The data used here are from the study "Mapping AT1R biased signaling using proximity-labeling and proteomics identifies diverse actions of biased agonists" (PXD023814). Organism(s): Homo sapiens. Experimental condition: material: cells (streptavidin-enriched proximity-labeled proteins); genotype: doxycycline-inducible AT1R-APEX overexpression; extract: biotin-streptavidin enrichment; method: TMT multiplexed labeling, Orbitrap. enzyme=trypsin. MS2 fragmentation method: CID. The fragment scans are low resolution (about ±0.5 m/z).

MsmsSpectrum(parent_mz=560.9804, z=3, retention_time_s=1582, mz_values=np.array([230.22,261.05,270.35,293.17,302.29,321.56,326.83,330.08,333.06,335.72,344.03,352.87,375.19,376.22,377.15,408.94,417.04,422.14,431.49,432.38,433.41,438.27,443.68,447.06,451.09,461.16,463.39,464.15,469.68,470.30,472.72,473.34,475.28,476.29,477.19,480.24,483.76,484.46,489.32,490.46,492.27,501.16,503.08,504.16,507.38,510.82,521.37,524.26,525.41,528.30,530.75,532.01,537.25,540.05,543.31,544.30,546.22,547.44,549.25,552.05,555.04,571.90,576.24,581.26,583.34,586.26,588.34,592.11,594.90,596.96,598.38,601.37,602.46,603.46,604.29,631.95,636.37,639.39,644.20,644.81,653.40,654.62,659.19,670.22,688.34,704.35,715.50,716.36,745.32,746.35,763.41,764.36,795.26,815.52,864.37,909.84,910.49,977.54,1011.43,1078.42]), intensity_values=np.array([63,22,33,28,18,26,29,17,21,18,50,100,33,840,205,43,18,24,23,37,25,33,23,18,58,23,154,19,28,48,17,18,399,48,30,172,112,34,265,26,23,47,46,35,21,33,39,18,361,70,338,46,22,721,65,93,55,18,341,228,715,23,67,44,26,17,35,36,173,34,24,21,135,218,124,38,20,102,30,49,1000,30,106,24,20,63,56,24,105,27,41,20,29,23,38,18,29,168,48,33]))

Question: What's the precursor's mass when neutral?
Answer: Multiplying (m/z − 1.00728) by 3 gives a neutral mass of 1679.919 Da.

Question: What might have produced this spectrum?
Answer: [+229.1629]-AMDTDTLTQVK[+229.1629]
Confidence: high

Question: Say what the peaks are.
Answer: {"376.22": "y1", "475.28": "y2", "603.46": "y3", "704.35": "y4", "352.87": "y4²⁺", "432.38": "b2", "763.41": "b5", "864.37": "b6", "977.54": "b7", "489.32": "b7²⁺", "1078.42": "b8", "540.05": "b8²⁺", "653.40": "b10²⁺", "745.32": "b5-H2O", "480.24": "b7-H2O²⁺", "530.75": "b8-H2O²⁺", "594.90": "b9-H2O²⁺", "555.04": "parent-H2O³⁺", "377.15": "y1 M+1", "476.29": "y2 M+1", "746.35": "b5-H2O M+1", "764.36": "b5 M+1"}